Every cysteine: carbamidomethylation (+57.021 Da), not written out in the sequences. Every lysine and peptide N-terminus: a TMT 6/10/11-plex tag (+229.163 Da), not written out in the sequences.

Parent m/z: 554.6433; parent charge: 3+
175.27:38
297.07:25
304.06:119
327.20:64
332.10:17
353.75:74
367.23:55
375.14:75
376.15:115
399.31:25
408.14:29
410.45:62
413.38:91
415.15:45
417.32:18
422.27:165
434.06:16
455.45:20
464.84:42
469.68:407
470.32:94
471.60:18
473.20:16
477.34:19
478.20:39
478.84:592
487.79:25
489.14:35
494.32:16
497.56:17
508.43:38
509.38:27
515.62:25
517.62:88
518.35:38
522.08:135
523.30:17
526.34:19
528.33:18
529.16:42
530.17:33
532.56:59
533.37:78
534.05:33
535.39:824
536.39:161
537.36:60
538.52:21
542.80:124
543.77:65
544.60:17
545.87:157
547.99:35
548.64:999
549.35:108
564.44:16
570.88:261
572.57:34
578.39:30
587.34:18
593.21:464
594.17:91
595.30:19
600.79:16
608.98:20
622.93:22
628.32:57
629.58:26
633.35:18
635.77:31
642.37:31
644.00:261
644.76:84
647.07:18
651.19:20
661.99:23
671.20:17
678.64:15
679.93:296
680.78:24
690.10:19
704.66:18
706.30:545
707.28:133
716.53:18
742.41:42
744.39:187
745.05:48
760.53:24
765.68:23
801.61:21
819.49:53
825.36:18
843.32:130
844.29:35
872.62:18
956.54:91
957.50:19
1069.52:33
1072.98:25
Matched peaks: y2 = 304.06, y3 = 375.14, y4 = 522.08, y5 = 593.21, y5^2 = 297.07, y6 = 706.30, y6^2 = 353.75, y7 = 819.49, y9^2 = 517.62, b3 = 529.16, b4 = 628.32, b5 = 742.41, b6 = 843.32, b6^2 = 422.27, b7 = 956.54, b7^2 = 478.84, b8 = 1069.52, b8^2 = 535.39, b9^2 = 570.88, b11^2 = 679.93, b12^2 = 744.39, b6-H2O^2 = 413.38, b7-H2O^2 = 469.68, precursor-H2O^3 = 548.64, y5 iso1 = 594.17, y6 iso1 = 707.28, b6 iso1 = 844.29, b7 iso1 = 957.50
Peptide: LDAVNTLLAM(ox)AER
Confidence: high
Elemental formula: C68[13C]4H125N18[15N]O23S; Precursor mass error: +3.6 ppm; Share of listed intensity explained: 67%; Bond coverage: 10 of 12; From protein: Myoferlin (MYOF, Q9NZM1); Position in protein: 654-666; Precursor neutral mass: 1660.908 Da; Residues whose order the peaks leave open: L1-A3

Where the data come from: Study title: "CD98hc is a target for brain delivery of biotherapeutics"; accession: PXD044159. Sample organism: Homo sapiens. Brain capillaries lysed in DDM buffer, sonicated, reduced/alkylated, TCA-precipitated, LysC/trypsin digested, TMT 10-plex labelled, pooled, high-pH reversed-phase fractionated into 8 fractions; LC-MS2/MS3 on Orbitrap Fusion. The proteins underwent trypsin digestion. Instrument: Orbitrap Fusion (fragmentation by CID). Expect fragment mass errors of up to 0.5 m/z.